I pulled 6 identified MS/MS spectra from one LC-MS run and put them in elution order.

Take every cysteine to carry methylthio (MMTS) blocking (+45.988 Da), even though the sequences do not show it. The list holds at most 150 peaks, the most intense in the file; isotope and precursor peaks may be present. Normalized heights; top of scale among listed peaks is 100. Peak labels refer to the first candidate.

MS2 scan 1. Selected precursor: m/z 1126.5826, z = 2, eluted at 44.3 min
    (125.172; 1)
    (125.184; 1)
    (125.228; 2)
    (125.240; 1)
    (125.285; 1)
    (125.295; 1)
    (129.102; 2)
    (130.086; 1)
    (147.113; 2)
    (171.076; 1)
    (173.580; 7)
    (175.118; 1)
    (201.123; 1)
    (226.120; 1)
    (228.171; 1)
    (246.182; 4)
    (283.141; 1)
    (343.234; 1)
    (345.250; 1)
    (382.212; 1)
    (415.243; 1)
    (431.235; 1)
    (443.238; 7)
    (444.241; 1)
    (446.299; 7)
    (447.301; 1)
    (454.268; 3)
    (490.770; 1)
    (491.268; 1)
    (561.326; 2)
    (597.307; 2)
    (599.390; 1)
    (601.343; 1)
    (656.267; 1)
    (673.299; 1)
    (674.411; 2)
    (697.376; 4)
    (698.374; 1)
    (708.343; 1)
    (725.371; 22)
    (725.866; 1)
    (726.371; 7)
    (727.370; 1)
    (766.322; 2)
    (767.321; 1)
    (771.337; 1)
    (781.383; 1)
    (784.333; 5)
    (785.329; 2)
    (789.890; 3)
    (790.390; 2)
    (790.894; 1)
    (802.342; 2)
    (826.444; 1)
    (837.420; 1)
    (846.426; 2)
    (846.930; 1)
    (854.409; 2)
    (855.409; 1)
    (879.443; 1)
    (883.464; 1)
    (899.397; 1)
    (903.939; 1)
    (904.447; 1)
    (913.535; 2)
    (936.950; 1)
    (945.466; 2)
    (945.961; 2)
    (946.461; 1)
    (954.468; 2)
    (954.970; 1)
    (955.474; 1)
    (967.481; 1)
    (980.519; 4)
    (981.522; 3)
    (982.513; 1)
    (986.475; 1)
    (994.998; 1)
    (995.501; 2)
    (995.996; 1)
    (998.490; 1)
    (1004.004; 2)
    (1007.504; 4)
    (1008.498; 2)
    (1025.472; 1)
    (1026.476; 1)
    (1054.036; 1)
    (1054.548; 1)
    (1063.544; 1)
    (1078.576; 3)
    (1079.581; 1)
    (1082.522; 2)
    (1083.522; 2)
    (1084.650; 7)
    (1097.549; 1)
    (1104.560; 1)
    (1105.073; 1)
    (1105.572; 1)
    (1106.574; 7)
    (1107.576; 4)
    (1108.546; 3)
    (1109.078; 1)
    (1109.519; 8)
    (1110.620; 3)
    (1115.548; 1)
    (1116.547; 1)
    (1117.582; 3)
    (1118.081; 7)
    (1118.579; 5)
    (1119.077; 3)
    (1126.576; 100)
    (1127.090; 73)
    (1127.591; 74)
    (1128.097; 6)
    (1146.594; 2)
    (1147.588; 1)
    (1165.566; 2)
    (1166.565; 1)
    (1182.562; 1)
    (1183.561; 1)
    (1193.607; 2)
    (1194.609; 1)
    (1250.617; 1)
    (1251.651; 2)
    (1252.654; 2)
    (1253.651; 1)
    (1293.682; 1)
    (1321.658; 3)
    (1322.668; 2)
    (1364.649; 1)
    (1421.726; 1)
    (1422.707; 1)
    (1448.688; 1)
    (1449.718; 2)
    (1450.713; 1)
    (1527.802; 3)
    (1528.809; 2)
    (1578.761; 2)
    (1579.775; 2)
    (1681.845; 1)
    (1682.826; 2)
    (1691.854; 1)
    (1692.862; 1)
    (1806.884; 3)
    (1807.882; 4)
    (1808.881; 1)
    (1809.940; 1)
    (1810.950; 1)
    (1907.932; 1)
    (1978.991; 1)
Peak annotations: 147.113 y1, 246.182 y2, 345.250 y3, 446.299 y4, 561.326 y5, 674.411 y6, 1146.594 y10, 1527.802 y14, 1809.940 y17, 443.238 b5, 597.307 b7, 725.371 b8, 879.443 b10, 1007.504 b11, 1106.574 b12, 1193.607 b13, 1321.658 b14, 1449.718 b15, 1578.761 b16, 789.890 b16 2+, 1691.854 b17, 846.426 b17 2+, 1806.884 b18, 903.939 b18 2+, 1907.932 b19, 954.468 b19 2+, 1004.004 b20 2+, 129.102 y1-H2O, 130.086 y1-NH3, 228.171 y2-H2O, 708.343 b8-NH3, 781.383 b16-NH3 2+, 837.420 b17-H2O 2+, 945.466 b19-H2O 2+, 945.961 b19-NH3 2+, 994.998 b20-H2O 2+, 415.243 a5, 697.376 a8, 1078.576 a12, 1421.726 a15, 1117.582 p-H2O 2+, 1118.081 p-NH3 2+, 201.123 internal-TV, 226.120 internal-QP, 283.141 internal-PGQ, 382.212 internal-PGQV, 444.241 b5 iso1, 447.301 y4 iso1, 698.374 a8 iso1, 726.371 b8 iso1, 727.370 b8 iso2, 790.390 b16 2+ iso1, 790.894 b16 2+ iso2, 846.930 b17 2+ iso1, 904.447 b18 2+ iso1, 946.461 b19-NH3 2+ iso1, 954.970 b19 2+ iso1, 955.474 b19 2+ iso2, 995.501 b20-H2O 2+ iso1, 995.996 b20-H2O 2+ iso2, 1079.581 a12 iso1, 1107.576 b12 iso1, 1118.579 p-NH3 2+ iso1, 1119.077 p-NH3 2+ iso2, 1147.588 y10 iso1, 1194.609 b13 iso1, 1322.668 b14 iso1, 1450.713 b15 iso1, 1528.809 y14 iso1, 1579.775 b16 iso1, 1692.862 b17 iso1, 1807.882 b18 iso1, 1808.881 b18 iso2, 1810.950 y17 iso1
Proposed sequence: RGAGTPGQPGQVSQQELDTVVK - 99%
Theoretical neutral mass: 2251.1557 Da | Protein: Protein ERGIC-53 (Lman1, Q9D0F3) | Species: Mus musculus | Precursor neutral mass: 2251.151 Da

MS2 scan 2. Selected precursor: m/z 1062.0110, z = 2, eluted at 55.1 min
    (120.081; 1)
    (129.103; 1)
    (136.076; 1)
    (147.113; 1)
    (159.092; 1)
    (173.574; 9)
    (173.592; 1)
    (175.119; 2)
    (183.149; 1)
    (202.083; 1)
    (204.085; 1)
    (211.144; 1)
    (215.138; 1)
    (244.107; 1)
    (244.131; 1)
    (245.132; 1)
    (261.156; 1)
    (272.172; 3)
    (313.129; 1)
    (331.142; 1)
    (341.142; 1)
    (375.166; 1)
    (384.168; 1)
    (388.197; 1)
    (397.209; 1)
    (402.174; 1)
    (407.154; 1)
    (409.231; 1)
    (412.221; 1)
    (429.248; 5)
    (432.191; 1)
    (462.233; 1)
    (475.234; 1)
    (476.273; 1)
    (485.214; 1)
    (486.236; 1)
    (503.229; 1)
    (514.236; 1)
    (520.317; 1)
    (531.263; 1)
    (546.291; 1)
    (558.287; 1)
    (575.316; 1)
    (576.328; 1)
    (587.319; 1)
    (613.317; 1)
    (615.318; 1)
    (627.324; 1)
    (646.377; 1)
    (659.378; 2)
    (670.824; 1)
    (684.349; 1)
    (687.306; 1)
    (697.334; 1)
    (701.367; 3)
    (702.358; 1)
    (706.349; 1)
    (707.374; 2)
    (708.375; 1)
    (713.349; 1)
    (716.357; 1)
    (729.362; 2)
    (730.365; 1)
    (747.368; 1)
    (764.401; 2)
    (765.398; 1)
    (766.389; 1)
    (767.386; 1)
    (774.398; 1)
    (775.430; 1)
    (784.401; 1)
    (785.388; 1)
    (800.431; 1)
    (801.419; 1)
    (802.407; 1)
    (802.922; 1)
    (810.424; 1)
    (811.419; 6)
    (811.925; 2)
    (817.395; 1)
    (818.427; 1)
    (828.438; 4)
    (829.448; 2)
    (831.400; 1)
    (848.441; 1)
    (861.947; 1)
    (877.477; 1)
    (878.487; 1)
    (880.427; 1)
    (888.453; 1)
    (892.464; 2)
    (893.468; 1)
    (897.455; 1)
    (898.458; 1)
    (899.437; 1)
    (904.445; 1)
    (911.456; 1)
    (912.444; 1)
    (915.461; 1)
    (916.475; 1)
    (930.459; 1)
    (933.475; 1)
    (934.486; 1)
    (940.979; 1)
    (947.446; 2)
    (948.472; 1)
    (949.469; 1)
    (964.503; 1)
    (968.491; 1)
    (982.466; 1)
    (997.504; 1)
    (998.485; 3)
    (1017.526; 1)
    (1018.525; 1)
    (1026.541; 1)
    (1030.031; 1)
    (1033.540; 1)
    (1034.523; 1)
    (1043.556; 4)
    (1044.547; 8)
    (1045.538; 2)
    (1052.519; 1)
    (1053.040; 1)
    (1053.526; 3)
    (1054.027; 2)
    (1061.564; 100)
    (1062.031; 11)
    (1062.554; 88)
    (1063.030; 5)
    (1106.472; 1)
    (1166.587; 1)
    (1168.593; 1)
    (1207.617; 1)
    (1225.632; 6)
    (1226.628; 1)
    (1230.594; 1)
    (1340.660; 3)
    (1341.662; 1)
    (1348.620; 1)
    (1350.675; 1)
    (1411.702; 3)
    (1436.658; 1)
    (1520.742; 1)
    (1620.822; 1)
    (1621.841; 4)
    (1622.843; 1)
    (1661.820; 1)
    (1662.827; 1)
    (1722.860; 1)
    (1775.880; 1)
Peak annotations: 147.113 y1, 261.156 y2, 462.233 y4, 575.316 y5, 775.430 y7, 810.424 y15 2+, 407.154 b3, 1106.472 b10, 1348.620 b12, 1661.820 b15, 831.400 b15 2+, 1775.880 b16, 129.103 y1-H2O, 244.131 y2-NH3, 558.287 y5-NH3, 707.374 y13-H2O 2+, 801.419 y15-H2O 2+, 1662.827 b15 iso1
Proposed sequence: TCRPSTQSAQIESLLNSNK - 90%
Theoretical neutral mass: 2122.0147 Da | Protein: Alpha-1,6-mannosyl-glycoprotein 2-beta-N-acetylglucosaminyltransferase (Mgat2, Q921V5) | Species: Mus musculus | Precursor neutral mass: 2122.007 Da

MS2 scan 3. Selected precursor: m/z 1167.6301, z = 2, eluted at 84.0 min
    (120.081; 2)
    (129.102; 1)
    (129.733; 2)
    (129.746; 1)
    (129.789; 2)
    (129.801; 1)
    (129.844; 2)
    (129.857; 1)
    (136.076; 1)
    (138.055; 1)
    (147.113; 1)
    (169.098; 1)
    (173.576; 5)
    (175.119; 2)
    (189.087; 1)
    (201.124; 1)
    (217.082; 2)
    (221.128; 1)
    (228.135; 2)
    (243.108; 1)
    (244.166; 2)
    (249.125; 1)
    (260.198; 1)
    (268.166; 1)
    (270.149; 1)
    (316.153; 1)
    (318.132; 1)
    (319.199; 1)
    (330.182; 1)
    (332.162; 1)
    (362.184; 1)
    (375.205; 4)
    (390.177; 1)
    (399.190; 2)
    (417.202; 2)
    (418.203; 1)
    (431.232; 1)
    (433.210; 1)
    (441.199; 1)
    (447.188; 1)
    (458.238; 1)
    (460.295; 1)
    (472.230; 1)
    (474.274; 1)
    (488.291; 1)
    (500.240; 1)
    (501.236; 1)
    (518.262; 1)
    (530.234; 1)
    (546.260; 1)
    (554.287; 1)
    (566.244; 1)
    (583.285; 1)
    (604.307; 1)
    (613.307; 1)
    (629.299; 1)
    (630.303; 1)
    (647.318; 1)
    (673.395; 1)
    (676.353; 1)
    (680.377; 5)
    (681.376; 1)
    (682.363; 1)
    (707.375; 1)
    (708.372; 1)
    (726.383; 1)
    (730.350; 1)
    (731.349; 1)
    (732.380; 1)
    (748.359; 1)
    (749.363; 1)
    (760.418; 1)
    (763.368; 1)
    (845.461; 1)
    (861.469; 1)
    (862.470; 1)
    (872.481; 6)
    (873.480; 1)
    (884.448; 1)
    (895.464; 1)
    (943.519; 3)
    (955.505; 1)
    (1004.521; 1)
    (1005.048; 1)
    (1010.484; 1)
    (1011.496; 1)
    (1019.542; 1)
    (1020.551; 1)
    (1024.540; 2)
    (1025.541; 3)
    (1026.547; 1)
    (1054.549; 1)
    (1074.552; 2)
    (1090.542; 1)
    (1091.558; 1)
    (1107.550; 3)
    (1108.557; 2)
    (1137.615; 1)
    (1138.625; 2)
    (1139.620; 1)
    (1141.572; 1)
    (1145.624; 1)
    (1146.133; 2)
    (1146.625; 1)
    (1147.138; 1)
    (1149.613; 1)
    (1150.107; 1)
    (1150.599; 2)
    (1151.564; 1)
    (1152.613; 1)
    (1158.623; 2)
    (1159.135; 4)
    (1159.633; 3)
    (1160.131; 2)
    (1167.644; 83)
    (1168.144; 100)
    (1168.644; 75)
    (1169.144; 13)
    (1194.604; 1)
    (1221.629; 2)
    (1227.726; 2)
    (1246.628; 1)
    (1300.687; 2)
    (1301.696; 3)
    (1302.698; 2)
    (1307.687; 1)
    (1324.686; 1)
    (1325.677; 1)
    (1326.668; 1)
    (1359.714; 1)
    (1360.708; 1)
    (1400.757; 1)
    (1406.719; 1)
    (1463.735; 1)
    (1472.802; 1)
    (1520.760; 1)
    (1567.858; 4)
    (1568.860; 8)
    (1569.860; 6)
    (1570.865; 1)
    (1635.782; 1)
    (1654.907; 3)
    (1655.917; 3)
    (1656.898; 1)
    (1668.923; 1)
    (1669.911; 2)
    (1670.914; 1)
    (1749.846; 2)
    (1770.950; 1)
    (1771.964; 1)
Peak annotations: 175.119 y1, 680.377 y6, 1010.484 y10, 1107.550 y11, 554.287 y11 2+, 243.108 b3, 390.177 b4, 604.307 b6, 732.380 b7, 845.461 b8, 1227.726 b11, 1654.907 b16, 1090.542 y11-NH3, 1246.628 y12-NH3, 1359.714 y13-NH3, 1472.802 y14-NH3, 362.184 a4, 1158.623 p-H2O 2+, 1159.135 p-NH3 2+, 1167.644 p 2+, 120.081 imm(F), 681.376 y6 iso1, 1011.496 y10 iso1, 1108.557 y11 iso1, 1159.633 p-NH3 2+ iso1, 1160.131 p-NH3 2+ iso2, 1168.144 p 2+ iso1, 1168.644 p 2+ iso2, 1169.144 p 2+ iso3, 1360.708 y13-NH3 iso1, 1655.917 b16 iso1
Proposed sequence: GANFITQILLRPGASDLTGSFR - 90%
Theoretical neutral mass: 2333.2492 Da | Protein: Dolichol-phosphate mannosyltransferase subunit 1 (Dpm1, O70152) | Species: Mus musculus | Precursor neutral mass: 2333.246 Da
Apparently also in the isolation window: SEVTFTTPAVYIYTSGTTGLPK/2 at m/z 1167.10, with 147.113 y1, 217.082 b2, 244.166 y2, 316.153 b3, 417.202 b4, 673.395 y7, 861.469 y9, 1024.540 y10, 1137.615 y11, 1300.687 y12

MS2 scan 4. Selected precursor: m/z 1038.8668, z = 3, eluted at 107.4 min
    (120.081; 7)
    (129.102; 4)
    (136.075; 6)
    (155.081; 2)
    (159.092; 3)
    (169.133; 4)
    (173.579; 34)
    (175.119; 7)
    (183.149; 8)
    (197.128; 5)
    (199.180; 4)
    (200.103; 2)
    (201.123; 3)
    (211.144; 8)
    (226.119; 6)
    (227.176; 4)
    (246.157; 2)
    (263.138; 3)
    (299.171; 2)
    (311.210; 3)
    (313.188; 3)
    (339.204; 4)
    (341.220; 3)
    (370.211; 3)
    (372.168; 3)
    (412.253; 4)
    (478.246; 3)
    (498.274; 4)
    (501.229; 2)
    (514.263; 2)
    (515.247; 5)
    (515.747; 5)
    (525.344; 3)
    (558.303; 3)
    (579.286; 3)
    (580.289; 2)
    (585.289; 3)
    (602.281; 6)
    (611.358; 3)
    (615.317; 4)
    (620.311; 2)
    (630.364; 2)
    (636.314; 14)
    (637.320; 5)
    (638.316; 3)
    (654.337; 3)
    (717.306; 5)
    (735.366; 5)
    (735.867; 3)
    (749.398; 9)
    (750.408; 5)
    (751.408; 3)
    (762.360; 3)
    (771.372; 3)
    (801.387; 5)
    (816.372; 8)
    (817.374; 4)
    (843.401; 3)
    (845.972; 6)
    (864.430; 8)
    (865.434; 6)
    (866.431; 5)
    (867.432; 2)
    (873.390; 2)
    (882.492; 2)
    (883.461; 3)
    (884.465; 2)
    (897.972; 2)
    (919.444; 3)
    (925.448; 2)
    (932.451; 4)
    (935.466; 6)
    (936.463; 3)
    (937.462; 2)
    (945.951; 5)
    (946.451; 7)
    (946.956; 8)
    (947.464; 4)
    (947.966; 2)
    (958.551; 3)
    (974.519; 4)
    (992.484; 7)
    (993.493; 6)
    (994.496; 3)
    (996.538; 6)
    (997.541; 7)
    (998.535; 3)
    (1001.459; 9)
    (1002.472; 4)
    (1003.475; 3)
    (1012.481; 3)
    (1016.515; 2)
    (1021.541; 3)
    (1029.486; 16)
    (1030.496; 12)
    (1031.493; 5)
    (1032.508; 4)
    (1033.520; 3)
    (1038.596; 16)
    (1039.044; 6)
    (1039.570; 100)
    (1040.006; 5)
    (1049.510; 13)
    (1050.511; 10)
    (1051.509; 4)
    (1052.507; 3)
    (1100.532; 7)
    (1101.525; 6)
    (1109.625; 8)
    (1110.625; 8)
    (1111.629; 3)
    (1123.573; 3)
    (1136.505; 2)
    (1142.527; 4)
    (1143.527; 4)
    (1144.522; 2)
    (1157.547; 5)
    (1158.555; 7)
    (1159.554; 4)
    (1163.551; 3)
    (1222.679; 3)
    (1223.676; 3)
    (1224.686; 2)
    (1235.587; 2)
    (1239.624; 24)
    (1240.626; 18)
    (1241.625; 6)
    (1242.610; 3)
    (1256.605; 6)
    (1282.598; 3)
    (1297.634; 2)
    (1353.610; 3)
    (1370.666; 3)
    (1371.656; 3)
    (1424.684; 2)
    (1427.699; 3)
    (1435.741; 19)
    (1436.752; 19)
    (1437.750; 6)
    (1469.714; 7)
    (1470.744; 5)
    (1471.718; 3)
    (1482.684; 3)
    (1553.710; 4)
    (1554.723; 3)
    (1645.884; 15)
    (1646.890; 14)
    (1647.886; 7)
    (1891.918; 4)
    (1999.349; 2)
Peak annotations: 175.119 y1, 801.387 y7, 1029.486 y9, 515.247 y9 2+, 1239.624 y11, 620.311 y11 2+, 1435.741 y13, 1645.884 y15, 372.168 b3, 602.281 b5, 717.306 b6, 816.372 b7, 873.390 b8, 1001.459 b9, 501.229 b9 2+, 1100.532 b10, 1157.547 b11, 579.286 b11 2+, 1256.605 b12, 1370.666 b13, 1469.714 b14, 735.366 b14 2+, 1470.744 b28 2+, 636.314 y6-H2O, 1353.610 b13-NH3, 313.188 internal-VNV, 370.211 internal-VGVN, 120.081 imm(F), 136.075 imm(Y), 515.747 y9 2+ iso1, 637.320 y6-H2O iso1, 735.867 b14 2+ iso1, 817.374 b7 iso1, 1030.496 y9 iso1, 1031.493 y9 iso2, 1158.555 b11 iso1, 1159.554 b11 iso2, 1240.626 y11 iso1, 1241.625 y11 iso2, 1436.752 y13 iso1, 1437.750 y13 iso2, 1646.890 y15 iso1, 1647.886 y15 iso2
Proposed sequence: YAHMVDVGQVGVNVPIPVPLPMFSFTGSR - 99%
Theoretical neutral mass: 3113.5831 Da | Protein: Methylmalonate-semialdehyde/malonate-semialdehyde dehydrogenase [acylating], mitochondrial (Aldh6a1, Q9EQ20) | Species: Mus musculus | Precursor neutral mass: 3113.579 Da

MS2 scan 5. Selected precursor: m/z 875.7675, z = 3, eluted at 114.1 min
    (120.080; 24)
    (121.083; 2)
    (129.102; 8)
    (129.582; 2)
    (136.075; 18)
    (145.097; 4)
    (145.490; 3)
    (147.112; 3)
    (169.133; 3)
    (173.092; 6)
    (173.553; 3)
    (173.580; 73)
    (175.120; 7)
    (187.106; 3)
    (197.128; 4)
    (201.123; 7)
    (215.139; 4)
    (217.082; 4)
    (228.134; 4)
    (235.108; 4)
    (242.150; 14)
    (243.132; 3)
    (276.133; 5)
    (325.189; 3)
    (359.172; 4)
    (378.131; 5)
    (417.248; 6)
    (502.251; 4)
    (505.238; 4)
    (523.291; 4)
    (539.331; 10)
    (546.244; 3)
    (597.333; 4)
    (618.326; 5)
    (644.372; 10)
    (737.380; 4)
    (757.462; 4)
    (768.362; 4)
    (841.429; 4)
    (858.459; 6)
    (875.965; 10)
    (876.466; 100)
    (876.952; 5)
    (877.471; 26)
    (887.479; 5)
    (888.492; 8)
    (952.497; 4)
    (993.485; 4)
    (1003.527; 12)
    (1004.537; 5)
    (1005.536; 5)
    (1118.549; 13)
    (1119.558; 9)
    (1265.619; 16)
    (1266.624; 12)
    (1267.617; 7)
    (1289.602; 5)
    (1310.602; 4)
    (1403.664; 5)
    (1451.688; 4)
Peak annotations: 175.120 y1, 417.248 y3, 644.372 y5, 757.462 y6, 888.492 y7, 1003.527 y8, 1118.549 y9, 1265.619 y10, 242.150 b2, 523.291 b5-NH3, 359.172 internal-MIN, 378.131 internal-FDD, 120.080 imm(F), 121.083 imm(F) iso1, 1004.537 y8 iso1, 1005.536 y8 iso2, 1119.558 y9 iso1, 1266.624 y10 iso1, 1267.617 y10 iso2
Proposed sequence: LQLGQLASM[Oxidation]ESSVFDDMINLLER - 90%
Theoretical neutral mass: 2624.2826 Da | Protein: RAD50-interacting protein 1 (Rint1, Q8BZ36) | Species: Mus musculus | Precursor neutral mass: 2624.281 Da

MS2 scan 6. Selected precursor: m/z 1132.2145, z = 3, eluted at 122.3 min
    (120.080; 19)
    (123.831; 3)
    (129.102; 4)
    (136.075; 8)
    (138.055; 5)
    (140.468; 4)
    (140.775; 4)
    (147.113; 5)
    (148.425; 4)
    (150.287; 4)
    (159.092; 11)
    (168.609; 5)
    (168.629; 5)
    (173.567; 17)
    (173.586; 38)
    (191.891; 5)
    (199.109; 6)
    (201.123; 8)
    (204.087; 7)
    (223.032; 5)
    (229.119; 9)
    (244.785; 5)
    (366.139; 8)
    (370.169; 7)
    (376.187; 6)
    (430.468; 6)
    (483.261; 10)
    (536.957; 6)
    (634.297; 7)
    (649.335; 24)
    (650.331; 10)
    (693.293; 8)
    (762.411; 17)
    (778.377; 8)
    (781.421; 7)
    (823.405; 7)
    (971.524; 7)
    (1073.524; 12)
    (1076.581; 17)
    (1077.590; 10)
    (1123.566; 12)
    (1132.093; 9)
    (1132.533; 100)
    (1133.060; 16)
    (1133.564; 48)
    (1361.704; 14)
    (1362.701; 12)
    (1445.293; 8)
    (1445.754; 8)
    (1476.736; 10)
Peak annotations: 147.113 y1, 649.335 y6, 762.411 y7, 1076.581 y10, 1361.704 y13, 1476.736 y14, 1123.566 y21 2+, 229.119 b2, 376.187 b3, 823.405 b7, 129.102 y1-H2O, 971.524 y9-H2O, 693.293 b6-NH3, 201.123 a2, 199.109 internal-TP, 120.080 imm(F), 136.075 imm(Y), 159.092 imm(W), 1077.590 y10 iso1, 1362.701 y13 iso1
Proposed sequence: DLFYNGLYYTPTGNIWDGDLSNLLSNMGLK - 90%
Theoretical neutral mass: 3393.6227 Da | Protein: Alpha-2-macroglobulin-like protein 1 (A2ml1, Q3UU35) | Species: Mus musculus | Precursor neutral mass: 3393.622 Da

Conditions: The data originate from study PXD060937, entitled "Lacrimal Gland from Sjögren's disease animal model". This one is from Mus musculus. Experimental condition: material: lacrimal gland; strain: BALB/c; health: healthy control; time: 38 weeks of age; extract: urea lysate, S-Trap tryptic digest. The digestion used trypsin. Spectra were recorded on Orbitrap Fusion ETD using HCD fragmentation.